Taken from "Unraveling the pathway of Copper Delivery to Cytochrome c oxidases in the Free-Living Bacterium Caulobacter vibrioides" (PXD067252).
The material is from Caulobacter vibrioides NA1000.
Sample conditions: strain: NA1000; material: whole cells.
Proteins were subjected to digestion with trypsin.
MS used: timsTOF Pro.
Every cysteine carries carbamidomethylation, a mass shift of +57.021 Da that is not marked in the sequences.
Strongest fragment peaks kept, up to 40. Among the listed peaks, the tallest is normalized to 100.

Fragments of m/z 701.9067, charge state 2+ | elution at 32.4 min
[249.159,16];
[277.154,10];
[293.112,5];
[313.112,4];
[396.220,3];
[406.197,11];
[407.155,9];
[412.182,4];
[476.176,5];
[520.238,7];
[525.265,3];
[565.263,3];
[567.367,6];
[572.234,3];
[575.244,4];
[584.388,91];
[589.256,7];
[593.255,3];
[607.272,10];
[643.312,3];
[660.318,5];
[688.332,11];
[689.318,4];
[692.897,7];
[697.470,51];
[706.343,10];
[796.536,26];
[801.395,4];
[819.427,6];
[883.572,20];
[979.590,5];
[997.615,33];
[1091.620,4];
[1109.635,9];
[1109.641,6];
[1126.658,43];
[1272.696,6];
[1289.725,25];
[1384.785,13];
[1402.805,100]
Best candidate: IYENSVLPALKR
Estimated probability: 0.99
Next best: none found
Molecular formula: C64H107N17O18
Mass error: +0.6 ppm
Share of listed intensity explained: 88%
Bond coverage: 7 of 11
From protein: Conserved hypothetical cytosolic protein (CCNA_01139, A0A0H3C6K4)
Location: 246-257
Species: Caulobacter vibrioides
Residues the ladder does not order: P8-R12
Explained peaks:
1402.805 → prec
584.388 → y5
697.470 → y6
1126.658 → y10
997.615 → y9
796.536 → y7
1289.725 → y11
883.572 → y8
249.159 → a2
688.332 → b6-H2O
406.197 → b3
607.272 → b5
706.343 → b6
277.154 → b2
407.155 → int(YEN)
1109.635 → y10-NH3
692.897 → prec-H2O++
589.256 → b5-H2O
520.238 → b4
1272.696 → y11-NH3
819.427 → b7
567.367 → y5-NH3
293.112 → int(YE)
689.318 → b6-NH3